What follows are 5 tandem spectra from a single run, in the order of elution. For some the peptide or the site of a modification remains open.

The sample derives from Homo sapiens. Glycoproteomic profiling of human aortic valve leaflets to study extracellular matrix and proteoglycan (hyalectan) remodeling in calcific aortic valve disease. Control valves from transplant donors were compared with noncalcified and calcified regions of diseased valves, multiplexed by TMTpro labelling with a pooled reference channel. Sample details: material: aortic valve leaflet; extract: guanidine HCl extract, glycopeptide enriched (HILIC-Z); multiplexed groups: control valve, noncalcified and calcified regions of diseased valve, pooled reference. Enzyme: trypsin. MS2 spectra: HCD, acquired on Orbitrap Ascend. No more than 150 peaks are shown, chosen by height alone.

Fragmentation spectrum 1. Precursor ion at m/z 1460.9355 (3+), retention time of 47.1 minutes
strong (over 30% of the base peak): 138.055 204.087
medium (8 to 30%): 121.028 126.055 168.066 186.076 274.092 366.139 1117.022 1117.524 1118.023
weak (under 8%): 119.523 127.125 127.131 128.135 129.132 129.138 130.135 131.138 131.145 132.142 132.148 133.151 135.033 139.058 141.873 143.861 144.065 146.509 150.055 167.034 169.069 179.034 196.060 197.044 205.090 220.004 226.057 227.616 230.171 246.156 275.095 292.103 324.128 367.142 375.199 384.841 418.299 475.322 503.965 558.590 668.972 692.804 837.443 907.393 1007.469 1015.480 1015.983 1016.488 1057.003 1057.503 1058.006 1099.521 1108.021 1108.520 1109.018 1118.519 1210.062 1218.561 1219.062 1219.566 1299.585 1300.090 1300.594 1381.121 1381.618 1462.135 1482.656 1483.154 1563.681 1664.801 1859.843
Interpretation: [+304.2071]-LTSC[+57.0215]ATNASIC[+57.0215]GDEAR, glycosylated (about 2351 Da of glycan, composition uncertain) (0.90)
Peaks accounted for: reporter ion at 127.125; reporter ion at 127.131; reporter ion at 128.135; reporter ion at 129.132; reporter ion at 129.138; reporter ion at 130.135; reporter ion at 131.138; reporter ion at 131.145; reporter ion at 132.142; reporter ion at 132.148; reporter ion at 133.151; ox HexNAc fragment at 138.055; ox HexNAc fragment+i at 139.058; ox HexNAc fragment at 144.065; ox HexNAc-2H2O at 168.066; ox HexNAc-2H2O+i at 169.069; ox HexNAc-H2O at 186.076; ox HexNAc at 204.087; ox HexNAc+i at 205.090; y2 at 246.156; ox HexHexNAc at 366.139; ox HexHexNAc+i at 367.142; y3 at 375.199; b1 at 418.299; y8 at 907.393; Y0^2 at 1015.480; Y0^2+i at 1015.983; Y0^2+2i at 1016.488; Y1^2 at 1117.022; Y1^2+i at 1117.524; Y1^2+2i at 1118.023; Y1^2+3i at 1118.519; Y2^2 at 1218.561; Y2^2+i at 1219.062; Y2^2+2i at 1219.566; Y3^2 at 1299.585; Y3^2+i at 1300.090; Y3^2+2i at 1300.594

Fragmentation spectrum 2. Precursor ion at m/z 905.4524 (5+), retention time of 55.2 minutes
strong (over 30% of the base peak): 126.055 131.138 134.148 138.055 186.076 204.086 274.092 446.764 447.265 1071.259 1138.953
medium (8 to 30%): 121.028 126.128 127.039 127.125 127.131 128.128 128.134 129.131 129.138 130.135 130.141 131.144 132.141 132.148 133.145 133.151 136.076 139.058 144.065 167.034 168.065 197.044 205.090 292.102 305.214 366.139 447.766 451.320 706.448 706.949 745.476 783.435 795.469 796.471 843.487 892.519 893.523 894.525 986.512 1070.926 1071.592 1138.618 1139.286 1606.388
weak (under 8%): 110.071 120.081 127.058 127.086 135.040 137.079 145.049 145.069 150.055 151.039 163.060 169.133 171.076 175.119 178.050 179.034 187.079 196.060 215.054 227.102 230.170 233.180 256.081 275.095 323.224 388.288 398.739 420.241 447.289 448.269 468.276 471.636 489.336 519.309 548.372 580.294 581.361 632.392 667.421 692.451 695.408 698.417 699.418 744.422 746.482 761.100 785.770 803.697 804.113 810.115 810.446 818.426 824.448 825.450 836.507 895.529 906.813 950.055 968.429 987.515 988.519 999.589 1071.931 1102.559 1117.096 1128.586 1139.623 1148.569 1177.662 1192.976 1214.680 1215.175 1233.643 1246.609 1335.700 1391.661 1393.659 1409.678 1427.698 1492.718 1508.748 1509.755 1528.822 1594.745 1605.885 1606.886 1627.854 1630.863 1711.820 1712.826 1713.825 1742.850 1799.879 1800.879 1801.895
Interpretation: [+304.2071]-DVLLPHK[+304.2071]PYPEVSQSEPAPLETR + O-linked sugar of composition HexNAc2Hex2NeuAc2 (+1312.455 Da) (site open) (0.90)
Peaks accounted for: imm(H) at 110.071; reporter ion at 126.128; reporter ion at 127.125; reporter ion at 127.131; reporter ion at 128.128; reporter ion at 128.134; reporter ion at 129.131; reporter ion at 129.138; reporter ion at 130.135; reporter ion at 130.141; reporter ion at 131.138; reporter ion at 131.144; reporter ion at 132.141; reporter ion at 132.148; reporter ion at 133.145; reporter ion at 133.151; reporter ion at 134.148; imm(Y) at 136.076; imm(Y)+i at 137.079; ox HexNAc fragment at 138.055; ox HexNAc fragment+i at 139.058; ox HexNAc fragment at 144.065; ox HexNAc fragment+i at 145.069; ox HexNAc-2H2O at 168.065; y1 at 175.119; ox HexNAc-H2O at 186.076; ox HexNAc-H2O+i at 187.079; ox HexNAc at 204.086; ox HexNAc+i at 205.090; int(PE) at 227.102; ox NeuAc-H2O at 274.092; ox NeuAc-H2O+i at 275.095; ox NeuAc at 292.102; whole tag at 305.214; ox HexHexNAc at 366.139; b1 at 420.241; b2 at 519.309; b3 at 632.392; int(PHK[+304.2071]) at 667.421; b13^3 at 695.408; b7^2 at 706.448; b7^2+i at 706.949; b4 at 745.476; b4+i at 746.482; y7 at 783.435; b16^3 at 810.115; b16^3+i at 810.446; b9^2 at 836.507; Y0^3 at 1070.926; Y0^3+i at 1071.259; Y0^3+2i at 1071.592; Y0^3+3i at 1071.931; Y1^3 at 1138.618; Y1^3+i at 1138.953; Y1^3+2i at 1139.286; Y1^3+3i at 1139.623; b16^2 at 1214.680; b16^2+i at 1215.175; y19^2 at 1233.643; Y0^2 at 1605.885; Y0^2+i at 1606.388; Y0^2+2i at 1606.886; y16 at 1799.879; y16+i at 1800.879; y16+2i at 1801.895

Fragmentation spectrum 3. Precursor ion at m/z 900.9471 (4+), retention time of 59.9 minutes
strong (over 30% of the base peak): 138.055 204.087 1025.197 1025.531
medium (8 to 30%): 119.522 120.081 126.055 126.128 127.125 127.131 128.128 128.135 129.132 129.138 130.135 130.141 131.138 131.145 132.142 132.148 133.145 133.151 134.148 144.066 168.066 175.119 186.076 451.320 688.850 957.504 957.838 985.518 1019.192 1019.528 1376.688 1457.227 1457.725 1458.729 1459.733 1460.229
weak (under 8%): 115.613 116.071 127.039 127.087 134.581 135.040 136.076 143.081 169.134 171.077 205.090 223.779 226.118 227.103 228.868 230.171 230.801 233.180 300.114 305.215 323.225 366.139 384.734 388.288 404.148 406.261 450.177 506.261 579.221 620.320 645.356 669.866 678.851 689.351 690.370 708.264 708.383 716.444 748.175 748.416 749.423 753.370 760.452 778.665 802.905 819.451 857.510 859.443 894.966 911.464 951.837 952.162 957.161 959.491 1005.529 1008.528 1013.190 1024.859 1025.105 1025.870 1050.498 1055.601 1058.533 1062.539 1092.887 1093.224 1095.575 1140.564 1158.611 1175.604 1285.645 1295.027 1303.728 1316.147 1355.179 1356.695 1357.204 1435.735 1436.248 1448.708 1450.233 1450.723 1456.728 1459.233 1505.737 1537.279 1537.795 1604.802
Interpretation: [+304.2071]-TN[+730.2644]STFVQALVEHVK[+304.2071]EEC[+57.0215]DR (0.90)
Molecular formula: C139[13C]14H248N32[15N]4O60S | Mass error: +1.7 ppm
Peaks accounted for: imm(F) at 120.081; reporter ion at 126.128; reporter ion at 127.125; reporter ion at 127.131; reporter ion at 128.128; reporter ion at 128.135; reporter ion at 129.132; reporter ion at 129.138; reporter ion at 130.135; reporter ion at 130.141; reporter ion at 131.138; reporter ion at 131.145; reporter ion at 132.142; reporter ion at 132.148; reporter ion at 133.145; reporter ion at 133.151; reporter ion at 134.148; ox HexNAc fragment at 138.055; ox HexNAc fragment at 144.066; ox HexNAc-2H2O at 168.066; y1 at 175.119; ox HexNAc-H2O at 186.076; ox HexNAc at 204.087; ox HexNAc+i at 205.090; whole tag at 305.215; ox HexHexNAc at 366.139; b1 at 406.261; y3 at 450.177; y4 at 579.221; y7^2 at 620.320; y8^2 at 688.850; y8^2+i at 689.351; b4-18 at 690.370; y5 at 708.264; b4 at 708.383; y9^2 at 753.370; y10^2 at 802.905; y11^2 at 859.443; y12^2 at 894.966; Y0^3 at 957.504; Y0^3+i at 957.838; y14^2 at 1008.528; Y1^3 at 1025.197; Y1^3+i at 1025.531; Y1^3+2i at 1025.870; Y2^3 at 1092.887; Y2^3+i at 1093.224; y6 at 1140.564; y8 at 1376.688; y9 at 1505.737; Y1^2 at 1537.279; y10 at 1604.802

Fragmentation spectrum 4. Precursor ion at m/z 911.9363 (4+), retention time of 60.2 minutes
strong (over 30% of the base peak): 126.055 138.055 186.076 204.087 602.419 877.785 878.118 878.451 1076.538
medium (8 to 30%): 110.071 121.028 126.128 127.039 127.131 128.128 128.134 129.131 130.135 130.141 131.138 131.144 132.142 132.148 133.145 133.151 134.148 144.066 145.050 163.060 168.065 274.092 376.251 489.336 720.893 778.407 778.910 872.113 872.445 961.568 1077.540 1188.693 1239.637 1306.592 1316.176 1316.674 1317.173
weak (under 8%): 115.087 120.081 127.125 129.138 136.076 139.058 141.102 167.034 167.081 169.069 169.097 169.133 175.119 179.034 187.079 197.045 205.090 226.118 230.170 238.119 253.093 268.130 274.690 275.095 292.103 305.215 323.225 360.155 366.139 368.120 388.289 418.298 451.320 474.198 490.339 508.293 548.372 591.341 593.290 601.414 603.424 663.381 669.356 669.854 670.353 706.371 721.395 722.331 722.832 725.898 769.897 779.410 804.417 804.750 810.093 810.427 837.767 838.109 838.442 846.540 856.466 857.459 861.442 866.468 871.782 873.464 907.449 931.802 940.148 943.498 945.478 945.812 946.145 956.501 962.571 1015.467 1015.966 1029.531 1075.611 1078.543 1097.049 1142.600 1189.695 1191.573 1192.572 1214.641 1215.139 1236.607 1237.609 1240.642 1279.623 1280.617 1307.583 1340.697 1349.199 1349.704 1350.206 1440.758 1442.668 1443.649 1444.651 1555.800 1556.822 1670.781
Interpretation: [+304.2071]-QSAFQYLQSTPAQSPAAGTVQGR + O-linked sugar of composition HexNAc1Hex1NeuAc2 (+947.323 Da) (site open) (0.90)
Peaks accounted for: imm(F) at 120.081; reporter ion at 126.128; reporter ion at 127.125; reporter ion at 127.131; reporter ion at 128.128; reporter ion at 128.134; reporter ion at 129.131; reporter ion at 129.138; reporter ion at 130.135; reporter ion at 130.141; reporter ion at 131.138; reporter ion at 131.144; reporter ion at 132.142; reporter ion at 132.148; reporter ion at 133.145; reporter ion at 133.151; reporter ion at 134.148; imm(Y) at 136.076; ox HexNAc fragment at 138.055; ox HexNAc fragment+i at 139.058; int(PA-28) at 141.102; ox HexNAc fragment at 144.066; ox HexNAc-2H2O at 168.065; ox HexNAc-2H2O+i at 169.069; int(PA) at 169.097; y1 at 175.119; ox HexNAc-H2O at 186.076; ox HexNAc-H2O+i at 187.079; ox HexNAc at 204.087; ox HexNAc+i at 205.090; ox NeuAc-H2O at 274.092; ox NeuAc-H2O+i at 275.095; ox NeuAc at 292.103; whole tag at 305.215; ox HexHexNAc at 366.139; b3 at 591.341; y16-17^2 at 769.897; y16^2 at 778.407; y16^2+i at 778.910; y16^2+2i at 779.410; y9 at 856.466; b5 at 866.468; y18-18^2 at 907.449; y10 at 943.498; b6 at 1029.531; b7 at 1142.600; y13 at 1239.637; y13+i at 1240.642; y14 at 1340.697; Y0^2 at 1349.199; Y0^2+i at 1349.704; Y0^2+2i at 1350.206; b10-18 at 1440.758; b11 at 1555.800

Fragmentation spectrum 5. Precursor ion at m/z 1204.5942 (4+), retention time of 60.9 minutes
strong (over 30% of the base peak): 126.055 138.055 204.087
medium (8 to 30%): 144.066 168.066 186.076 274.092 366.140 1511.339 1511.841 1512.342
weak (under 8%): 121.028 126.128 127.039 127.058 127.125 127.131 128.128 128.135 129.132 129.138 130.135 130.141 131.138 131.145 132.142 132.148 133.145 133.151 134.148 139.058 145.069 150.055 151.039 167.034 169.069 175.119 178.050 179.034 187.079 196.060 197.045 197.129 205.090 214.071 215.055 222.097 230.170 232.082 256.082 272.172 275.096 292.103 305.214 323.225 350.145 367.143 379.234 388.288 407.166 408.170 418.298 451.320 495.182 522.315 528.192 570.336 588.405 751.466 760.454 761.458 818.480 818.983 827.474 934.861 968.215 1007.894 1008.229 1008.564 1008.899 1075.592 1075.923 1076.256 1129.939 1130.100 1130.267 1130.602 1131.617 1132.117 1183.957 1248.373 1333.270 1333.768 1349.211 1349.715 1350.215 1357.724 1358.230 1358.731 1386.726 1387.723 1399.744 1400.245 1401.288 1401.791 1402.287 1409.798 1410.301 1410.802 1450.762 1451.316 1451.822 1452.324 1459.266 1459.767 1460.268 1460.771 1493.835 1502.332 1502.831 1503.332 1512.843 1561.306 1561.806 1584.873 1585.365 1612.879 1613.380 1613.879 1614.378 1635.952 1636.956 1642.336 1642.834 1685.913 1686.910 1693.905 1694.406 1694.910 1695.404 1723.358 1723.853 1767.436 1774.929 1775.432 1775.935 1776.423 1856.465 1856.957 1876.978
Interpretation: no peptide assigned